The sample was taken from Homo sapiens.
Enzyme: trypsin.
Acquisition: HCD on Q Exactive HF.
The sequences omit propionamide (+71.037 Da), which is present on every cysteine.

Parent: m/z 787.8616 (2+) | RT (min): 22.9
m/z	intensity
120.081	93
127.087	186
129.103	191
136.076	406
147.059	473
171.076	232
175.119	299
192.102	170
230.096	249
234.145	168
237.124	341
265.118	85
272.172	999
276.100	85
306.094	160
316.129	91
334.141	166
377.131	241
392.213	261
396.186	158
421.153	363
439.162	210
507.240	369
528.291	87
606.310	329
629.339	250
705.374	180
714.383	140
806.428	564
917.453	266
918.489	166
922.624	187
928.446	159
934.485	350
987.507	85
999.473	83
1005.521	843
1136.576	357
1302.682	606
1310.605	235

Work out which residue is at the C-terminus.
Lysine (K).

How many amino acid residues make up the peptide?
14 residues in total.

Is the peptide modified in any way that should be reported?
None to report.

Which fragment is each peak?
234.145: y2, 392.213: y4, 507.240: y5, 606.310: y6, 705.374: y7, 806.428: y8, 934.485: y9, 1005.521: y10, 1310.605: y12, 265.118: b2, 439.162: b3, 129.103: y1-H2O, 917.453: y9-NH3, 987.507: y10-H2O, 421.153: b3-H2O, 237.124: a2, 276.100: internal-TC, 306.094: internal-CM, 377.131: internal-CMA, 136.076: imm Y

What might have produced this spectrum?
1. YTCMAQTVVDSASK, probability 0.99

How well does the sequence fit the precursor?
The calculated value is m/z 787.8631, and the resulting error is -1.9 ppm.

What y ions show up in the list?
y2, y4, y5, y6, y7, y8, y9, y10 and y12.